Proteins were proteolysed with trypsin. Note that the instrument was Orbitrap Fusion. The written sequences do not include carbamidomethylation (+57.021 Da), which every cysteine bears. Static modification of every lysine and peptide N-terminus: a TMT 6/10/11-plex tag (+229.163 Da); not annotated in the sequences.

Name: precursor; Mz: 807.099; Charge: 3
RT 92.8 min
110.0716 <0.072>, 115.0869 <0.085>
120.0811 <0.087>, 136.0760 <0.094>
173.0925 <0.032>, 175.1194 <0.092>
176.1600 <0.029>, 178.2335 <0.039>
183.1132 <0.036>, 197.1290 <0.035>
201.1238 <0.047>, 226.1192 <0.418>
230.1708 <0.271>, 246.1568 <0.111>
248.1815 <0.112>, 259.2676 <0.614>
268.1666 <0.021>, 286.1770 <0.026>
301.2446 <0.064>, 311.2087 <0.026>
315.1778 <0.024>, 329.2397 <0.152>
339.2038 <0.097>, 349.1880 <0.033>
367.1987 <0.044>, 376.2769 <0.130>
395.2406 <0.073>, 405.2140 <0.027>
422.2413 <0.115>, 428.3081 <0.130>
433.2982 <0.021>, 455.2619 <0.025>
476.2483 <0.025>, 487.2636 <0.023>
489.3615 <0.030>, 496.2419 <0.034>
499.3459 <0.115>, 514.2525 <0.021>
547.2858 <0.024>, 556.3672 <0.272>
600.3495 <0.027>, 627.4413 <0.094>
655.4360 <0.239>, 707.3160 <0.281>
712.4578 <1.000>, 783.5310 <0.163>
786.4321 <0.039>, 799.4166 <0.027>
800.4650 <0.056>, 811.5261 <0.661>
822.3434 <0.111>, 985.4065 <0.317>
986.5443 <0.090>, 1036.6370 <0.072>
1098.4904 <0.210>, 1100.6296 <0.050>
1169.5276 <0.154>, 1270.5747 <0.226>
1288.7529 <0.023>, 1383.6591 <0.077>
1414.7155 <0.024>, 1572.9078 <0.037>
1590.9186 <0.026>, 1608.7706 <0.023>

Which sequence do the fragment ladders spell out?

The precursor m/z of 807.099 at charge 3+ translates to a neutral mass of 2418.275 Da.

y-ion series, C-terminus onward, starting at 19.018 (water plus a proton):
y1 175.1194: +156.1016 = R
y2 246.1568: +71.0374 = A
y4 476.2483: +230.0915 = a gap consistent with E + T, or M + V
y5 547.2858: +71.0375 = A
y6 707.3160: +160.0302 = C(+57.02)
y7 822.3434: +115.0274 = D
y8 985.4065: +163.0631 = Y
y9 1098.4904: +113.0839 = L/I
y10 1169.5276: +71.0372 = A
y11 1270.5747: +101.0471 = T
y12 1383.6591: +113.0844 = L/I
y14 1608.7706: +225.1115 = a gap consistent with P + Q
From the end of the y ladder to the whole peptide (MH+): 810.51 = an unread stretch

b-ion ladder, read starting at the N-terminus, from a single proton (1.007):
b1 329.2397: +328.2324 = V with the terminal +229.16
b2 428.3081: +99.0684 = V
b3 499.3459: +71.0378 = A
b4 556.3672: +57.0213 = G
b5 655.4360: +99.0688 = V
b6 712.4578: +57.0218 = G
b7 811.5261: +99.0683 = V
b9 1036.6370: +225.1109 = a gap consistent with P + Q

From these steps alone: VVAGVGV[gap 225.1109]LTALYDCA[gap 230.0915]AR. Any L could be I.

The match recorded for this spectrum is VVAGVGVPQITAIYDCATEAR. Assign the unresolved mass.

PQ weighs 225.111, for the gap of 225.1109.
TE weighs 230.090, for the gap of 230.0915.
The peptide's calculated mass is 2418.278 Da.

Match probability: 0.99
Fragment ions:
Y immonium	136.0760
int(TA)	173.0925
y1	175.1194
int(VP)	197.1290
int(PQ)	226.1192
intact tag	230.1708
y2	246.1568
int(ITA-H2O)	268.1666
int(ITA)	286.1770
a1	301.2446
b1	329.2397
int(PQI)	339.2038
b2	428.3081
y4	476.2483
b3	499.3459
y5	547.2858
b4	556.3672
a5	627.4413
b5	655.4360
y6	707.3160
b6	712.4578
a7	783.5310
b7	811.5261
y7	822.3434
y8	985.4065
b9	1036.6370
y9	1098.4904
y10	1169.5276
y11	1270.5747
y12	1383.6591
y14	1608.7706